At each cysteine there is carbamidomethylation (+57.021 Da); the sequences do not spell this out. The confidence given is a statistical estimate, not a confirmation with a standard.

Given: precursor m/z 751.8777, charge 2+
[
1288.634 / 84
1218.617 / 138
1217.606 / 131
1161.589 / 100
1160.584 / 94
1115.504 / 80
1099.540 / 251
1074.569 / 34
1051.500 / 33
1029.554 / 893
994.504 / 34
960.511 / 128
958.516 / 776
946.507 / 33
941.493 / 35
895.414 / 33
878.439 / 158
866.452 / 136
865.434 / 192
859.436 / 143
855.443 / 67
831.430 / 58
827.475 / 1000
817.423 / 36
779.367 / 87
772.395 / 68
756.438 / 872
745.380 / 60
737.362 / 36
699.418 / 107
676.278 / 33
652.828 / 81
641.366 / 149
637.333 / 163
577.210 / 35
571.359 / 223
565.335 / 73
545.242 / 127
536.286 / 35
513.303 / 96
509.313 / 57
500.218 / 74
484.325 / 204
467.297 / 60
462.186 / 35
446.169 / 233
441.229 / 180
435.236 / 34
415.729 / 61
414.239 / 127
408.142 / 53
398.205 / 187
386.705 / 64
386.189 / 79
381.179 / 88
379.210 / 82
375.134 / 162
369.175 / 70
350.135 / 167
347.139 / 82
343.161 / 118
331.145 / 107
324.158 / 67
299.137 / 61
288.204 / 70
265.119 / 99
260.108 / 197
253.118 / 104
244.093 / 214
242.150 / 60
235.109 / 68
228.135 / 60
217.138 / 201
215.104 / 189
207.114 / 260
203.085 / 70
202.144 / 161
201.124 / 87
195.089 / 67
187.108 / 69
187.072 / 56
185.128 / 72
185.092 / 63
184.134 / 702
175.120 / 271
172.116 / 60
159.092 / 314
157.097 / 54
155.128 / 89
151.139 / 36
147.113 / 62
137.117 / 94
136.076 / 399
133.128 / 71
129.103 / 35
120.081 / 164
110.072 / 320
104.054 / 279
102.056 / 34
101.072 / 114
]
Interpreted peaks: 827.475 -> y8+, 1029.554 -> y10+, 756.438 -> y7+, 958.516 -> y9+, 104.054 -> immonium M, 175.120 -> y1+, 571.359 -> y5+, 244.093 -> DAG internal, 484.325 -> y4+, 260.108 -> AGM internal, 215.104 -> b2+, 375.134 -> DAGM internal, 1218.617 -> y12+ 13C, 1217.606 -> y12+, 414.239 -> y8++, 545.242 -> b6+, 343.161 -> b4+, 101.072 -> immonium Q, 699.418 -> y6+, 331.145 -> AGMA internal, 1161.589 -> y11+ 13C, 1160.584 -> y11+, 288.204 -> y2+, 187.108 -> a2+, 467.297 -> y4-NH3+, 941.493 -> y9-NH3+, 676.278 -> b7+
Match: VDAGMAMAGQSPVLR
Assignment confidence: 99%
Alternatives: none
Mods: none; Calculated monoisotopic mass: 1501.7381 Da; Precursor mass error: +1.8 ppm; Bonds covered: 12 of 14; From protein: Polypyrimidine tract-binding protein 1 (PTBP1, P26599); Location: 171-185; Protein's organism: Homo sapiens; Precursor neutral mass: 1501.741 Da; Order not shown by the fragments: V1-D2, P12-V13

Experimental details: The sample was obtained from Homo sapiens. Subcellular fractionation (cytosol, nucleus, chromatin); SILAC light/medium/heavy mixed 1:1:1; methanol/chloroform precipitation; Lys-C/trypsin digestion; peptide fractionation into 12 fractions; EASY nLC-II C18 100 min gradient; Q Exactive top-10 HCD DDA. Conditions of this sample: material: cultured cells; method: SILAC triplex (light, medium, heavy), Q Exactive HCD DDA; mixed cell types: embryonic stem cells, embryonic stem cell-derived MSC, bone marrow-derived MSC; extract: nuclear protein fraction; fraction: 4. Fragmentation technique: HCD.